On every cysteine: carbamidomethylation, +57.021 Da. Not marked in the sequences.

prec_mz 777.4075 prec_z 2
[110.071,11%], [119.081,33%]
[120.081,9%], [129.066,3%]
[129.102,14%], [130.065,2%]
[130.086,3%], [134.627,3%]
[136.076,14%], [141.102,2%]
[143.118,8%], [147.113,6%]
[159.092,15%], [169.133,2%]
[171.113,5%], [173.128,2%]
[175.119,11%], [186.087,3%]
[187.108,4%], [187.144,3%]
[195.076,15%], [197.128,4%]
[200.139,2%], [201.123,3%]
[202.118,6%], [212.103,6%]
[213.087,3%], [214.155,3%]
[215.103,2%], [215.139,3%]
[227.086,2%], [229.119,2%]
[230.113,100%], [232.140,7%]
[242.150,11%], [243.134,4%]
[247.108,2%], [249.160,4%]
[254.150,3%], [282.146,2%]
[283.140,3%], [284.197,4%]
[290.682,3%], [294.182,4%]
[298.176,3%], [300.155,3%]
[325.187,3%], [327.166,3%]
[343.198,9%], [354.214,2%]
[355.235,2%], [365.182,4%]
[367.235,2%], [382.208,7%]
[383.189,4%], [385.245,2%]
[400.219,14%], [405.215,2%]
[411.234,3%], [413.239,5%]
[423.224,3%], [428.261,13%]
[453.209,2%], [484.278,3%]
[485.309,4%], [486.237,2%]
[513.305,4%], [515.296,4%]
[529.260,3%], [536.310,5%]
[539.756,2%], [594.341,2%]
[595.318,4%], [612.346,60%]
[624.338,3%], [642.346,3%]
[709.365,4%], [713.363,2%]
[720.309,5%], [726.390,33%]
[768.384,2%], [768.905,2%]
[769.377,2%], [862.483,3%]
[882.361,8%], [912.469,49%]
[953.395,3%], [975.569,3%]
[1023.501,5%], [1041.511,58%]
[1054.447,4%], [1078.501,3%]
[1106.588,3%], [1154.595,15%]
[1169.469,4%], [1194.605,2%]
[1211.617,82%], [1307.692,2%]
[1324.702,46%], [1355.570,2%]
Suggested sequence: TQIGIEWNPSPVGR
Posterior probability: 0.99
Alternative assignments: -
Mods: none | Chemical formula: C69H108N20O21 | Explained intensity: 72% | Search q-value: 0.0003 | Precursor neutral mass: 1552.800 Da | Order taken from the database: T1-Q2, P11-V12
Assignments: 230.11 b2, 1211.62 y11, 612.35 y6, 1041.51 y9, 912.47 y8, 1324.70 y12, 726.39 y7, 159.09 imm(W), 1154.60 y10, 400.22 b4, 428.26 y4, 242.15 int(QI), 175.12 y1, 343.20 b3, 143.12 int(IG-CO), 232.14 y2, 382.21 b4-H2O, 212.10 b2-H2O, 202.12 a2, 171.11 int(IG), 1023.50 y9-H2O, 413.24 int(IGIE), 709.37 y7-NH3, 197.13 int(PV), 595.32 y6-NH3, 383.19 b4-NH3, 515.30 y5, 513.31 b5, 243.13 int(IE), 485.31 a5, 284.20 int(IGI), 325.19 b3-H2O, 213.09 b2-NH3, 215.14 int(IE-CO), 300.16 int(GIE), 642.35 b6, 624.34 b6-H2O, 411.23 y4-NH3, 254.15 int(PVG), 214.16 int(QI-CO), 169.13 int(PV-CO), 282.15 int(PSP), 486.24 int(GIEW), 594.34 y6-H2O

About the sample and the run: The sample was sourced from Bos taurus. The sample: material: rod outer segment membranes. The enzyme used for digestion was trypsin. For these measurements the instrument was Orbitrap Exploris 480 and fragmentation was done by HCD.